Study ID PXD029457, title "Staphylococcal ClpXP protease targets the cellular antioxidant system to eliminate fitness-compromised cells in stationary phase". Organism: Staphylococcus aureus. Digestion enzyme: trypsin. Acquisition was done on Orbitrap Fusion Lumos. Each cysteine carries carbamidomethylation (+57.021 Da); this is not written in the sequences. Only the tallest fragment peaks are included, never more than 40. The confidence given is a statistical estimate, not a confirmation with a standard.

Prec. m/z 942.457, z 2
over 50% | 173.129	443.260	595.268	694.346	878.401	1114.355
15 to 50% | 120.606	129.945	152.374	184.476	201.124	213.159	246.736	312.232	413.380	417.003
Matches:
1. TVEVDGYNAIQVGFEDK (90%)
Molecular formula: C83H126N20O30; Matched intensity: 47%; Bond coverage: 4 of 16; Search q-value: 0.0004; Source protein: Large ribosomal subunit protein uL3 (rplC, P60448); Organism: Staphylococcus aureus; Measured neutral mass: 1882.899 Da; Order not fixed by the main ion series: T1-V2, E3-N8, A9-Q11, G13-K17
Annotation: 173.129 a2, 201.124 b2, 595.268 y5, 694.346 y6, 878.401 b8